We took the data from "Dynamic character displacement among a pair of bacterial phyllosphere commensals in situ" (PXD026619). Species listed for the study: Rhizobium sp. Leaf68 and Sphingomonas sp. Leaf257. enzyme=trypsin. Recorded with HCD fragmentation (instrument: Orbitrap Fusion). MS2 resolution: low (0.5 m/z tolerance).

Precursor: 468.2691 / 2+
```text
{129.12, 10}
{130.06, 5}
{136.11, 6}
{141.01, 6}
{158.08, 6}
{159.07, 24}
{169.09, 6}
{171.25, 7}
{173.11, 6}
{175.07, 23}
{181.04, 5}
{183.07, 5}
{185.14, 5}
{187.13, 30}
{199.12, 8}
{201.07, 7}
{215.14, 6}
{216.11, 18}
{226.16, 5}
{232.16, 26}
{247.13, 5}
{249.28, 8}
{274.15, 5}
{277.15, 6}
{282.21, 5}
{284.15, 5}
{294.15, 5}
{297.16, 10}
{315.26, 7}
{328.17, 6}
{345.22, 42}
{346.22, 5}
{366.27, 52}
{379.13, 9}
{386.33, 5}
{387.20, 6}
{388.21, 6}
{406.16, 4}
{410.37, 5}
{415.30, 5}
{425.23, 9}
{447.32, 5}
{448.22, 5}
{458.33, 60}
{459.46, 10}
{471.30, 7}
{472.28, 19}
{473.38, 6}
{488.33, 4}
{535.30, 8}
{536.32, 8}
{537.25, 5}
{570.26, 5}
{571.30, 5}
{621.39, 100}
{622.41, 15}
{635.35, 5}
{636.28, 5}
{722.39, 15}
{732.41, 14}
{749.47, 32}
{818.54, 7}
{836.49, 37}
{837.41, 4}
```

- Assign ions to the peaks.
  175.07 y1+ +R | 232.16 y2+ +G | 345.22 y3+ +I | 458.33 y4+ +I | 621.39 y5+ +Y | 749.47 y6+ +Q | 836.49 y7+ +S | 187.13 b2+ +VS | 315.26 b3+ +Q | 158.08 y1-NH3+ | 215.14 y2-NH3+ | 732.41 y6-NH3+ | 818.54 y7-H2O+ | 169.09 b2-H2O+ | 297.16 b3-H2O+ | 159.07 a2+ | 136.11 immonium Y | 622.41 y5+ iso1 | 837.41 y7+ iso1

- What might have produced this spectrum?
  VSQYIIGR, almost certain

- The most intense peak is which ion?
  That's y5+ at m/z 621.39, in other words the last 5 residues (YIIGR), charge 1+.

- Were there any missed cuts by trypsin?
  None.

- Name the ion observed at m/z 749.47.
  m/z 749.47 is due to y6+, that is, the last 6 residues (QYIIGR), charge 1+.

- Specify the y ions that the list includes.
  y1, y2, y3, y4, y5, y6 and y7.